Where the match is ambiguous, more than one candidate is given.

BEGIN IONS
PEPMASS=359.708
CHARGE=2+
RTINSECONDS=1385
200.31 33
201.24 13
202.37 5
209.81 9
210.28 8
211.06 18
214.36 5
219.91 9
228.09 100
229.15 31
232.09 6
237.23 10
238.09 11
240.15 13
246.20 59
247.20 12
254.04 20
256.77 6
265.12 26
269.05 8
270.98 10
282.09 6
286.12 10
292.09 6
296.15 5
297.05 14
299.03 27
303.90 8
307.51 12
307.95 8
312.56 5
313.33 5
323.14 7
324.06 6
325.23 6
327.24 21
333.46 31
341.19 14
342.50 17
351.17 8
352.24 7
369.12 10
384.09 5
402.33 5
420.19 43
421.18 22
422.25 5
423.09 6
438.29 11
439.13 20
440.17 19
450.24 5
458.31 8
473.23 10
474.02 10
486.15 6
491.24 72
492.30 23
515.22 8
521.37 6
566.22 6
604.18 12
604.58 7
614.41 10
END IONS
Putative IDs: {"NLASSVK": "98%"}
Elemental formula: C30H55N9O11
Calculated monoisotopic mass: 717.4021 Da
Bonds covered: 5 of 6
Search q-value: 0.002
Neutral mass: 717.401 Da
Matched peaks: {"200.31": "a2", "211.06": "b2-NH3", "228.09": "b2", "246.20": "y2", "282.09": "b3-NH3", "299.03": "b3", "333.46": "y3", "369.12": "b4-NH3", "420.19": "y4", "473.23": "b5", "491.24": "y5", "492.30": "y5 iso1", "604.18": "y6"}

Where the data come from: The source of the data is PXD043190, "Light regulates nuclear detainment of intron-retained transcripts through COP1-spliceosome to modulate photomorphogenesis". The sample is from Arabidopsis thaliana. Experimental condition: genotype: DCS6 overexpression (YFP tag); treatment: immunoprecipitation bait DCS6 (YFP tag). Enzyme used for proteolysis: trypsin. MS2 spectra: HCD, acquired on Orbitrap Fusion. Fragments were measured at unit resolution, so match them within 0.5 m/z.